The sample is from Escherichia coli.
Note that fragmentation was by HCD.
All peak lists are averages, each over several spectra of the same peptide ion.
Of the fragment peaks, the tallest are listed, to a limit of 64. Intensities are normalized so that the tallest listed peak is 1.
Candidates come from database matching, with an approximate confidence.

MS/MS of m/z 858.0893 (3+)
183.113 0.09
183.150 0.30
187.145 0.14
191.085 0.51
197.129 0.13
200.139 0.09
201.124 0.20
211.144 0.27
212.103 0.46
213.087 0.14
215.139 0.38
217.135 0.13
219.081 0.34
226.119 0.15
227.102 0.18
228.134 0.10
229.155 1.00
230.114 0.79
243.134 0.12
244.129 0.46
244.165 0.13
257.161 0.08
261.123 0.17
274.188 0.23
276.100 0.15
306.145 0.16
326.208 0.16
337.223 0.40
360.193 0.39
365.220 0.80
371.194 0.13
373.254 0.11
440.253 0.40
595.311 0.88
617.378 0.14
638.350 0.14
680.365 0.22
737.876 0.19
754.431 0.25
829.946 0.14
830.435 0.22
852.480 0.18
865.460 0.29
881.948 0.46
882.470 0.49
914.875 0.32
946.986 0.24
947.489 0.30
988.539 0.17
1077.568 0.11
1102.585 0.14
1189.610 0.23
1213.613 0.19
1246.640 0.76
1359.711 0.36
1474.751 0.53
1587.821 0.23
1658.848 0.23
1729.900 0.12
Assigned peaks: 274.188 = y(2) +VR, 373.254 = y(3) +V, 617.378 = y(5) +ML, 754.431 = y(6) +H, 988.539 = y(8) +SF, 1102.585 = y(9) +N, 1189.610 = y(10) +S, 595.311 = y(10)^2, 1246.640 = y(11) +G, 1359.711 = y(12) +L, 680.365 = y(12)^2, 1474.751 = y(13) +D, 737.876 = y(13)^2, 1587.821 = y(14) +I, 1658.848 = y(15) +A, 829.946 = y(15)^2, 1729.900 = y(16) +A, 865.460 = y(16)^2, 946.986 = y(17)^2 +Y, 257.161 = y(2)-17, 306.145 = int YAA, 371.194 = int AAID, 830.435 = y(15)^2+i, 947.489 = y(17)^2+i
Candidate: M[Oxidation]GSTSSLYAAIDLGSNSFHMLVVR
Match probability: 0.99
Modified residues: oxidation on M1 | Calculated mass: 2571.2461 Da | Bond coverage: 14 of 23 | From protein: Guanosine-5'-triphosphate,3'-diphosphate pyrophosphatase (gppA, P25552)